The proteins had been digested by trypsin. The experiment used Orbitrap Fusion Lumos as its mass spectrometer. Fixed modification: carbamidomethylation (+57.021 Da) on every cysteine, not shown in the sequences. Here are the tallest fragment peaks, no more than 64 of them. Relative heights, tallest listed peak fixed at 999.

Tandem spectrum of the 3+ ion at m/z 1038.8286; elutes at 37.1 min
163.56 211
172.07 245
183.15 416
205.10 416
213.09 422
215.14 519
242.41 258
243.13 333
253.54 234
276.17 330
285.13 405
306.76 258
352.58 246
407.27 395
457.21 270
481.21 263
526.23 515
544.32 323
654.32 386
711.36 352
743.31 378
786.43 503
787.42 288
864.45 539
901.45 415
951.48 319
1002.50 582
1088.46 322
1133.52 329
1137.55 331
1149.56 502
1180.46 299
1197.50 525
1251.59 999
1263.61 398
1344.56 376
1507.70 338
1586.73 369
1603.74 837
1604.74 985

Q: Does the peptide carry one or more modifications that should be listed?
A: The answer is no.

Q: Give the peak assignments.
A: {"y3 +FIK": 407.27, "y4 +H": 544.32, "y6 +QN": 786.43, "y7 +D": 901.45, "y8 +T": 1002.50, "y9 +F": 1149.56, "y10 +N": 1263.61, "y13 +PDQ": 1603.74, "b2 +FG": 205.10, "b5 +SSF": 526.23, "b6 +K": 654.32, "b8 +PI": 864.45, "b9 +S": 951.48, "b11 +EG": 1137.55, "b12 +N": 1251.59, "y13-NH3": 1586.73, "internal GN": 172.07, "internal PD": 213.09, "internal FK": 276.17, "internal HF": 285.13, "y13 M+1": 1604.74}

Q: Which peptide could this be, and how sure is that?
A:
#1 FGSSFKPISEGNLFPDQNFTDQNHFIK (99%)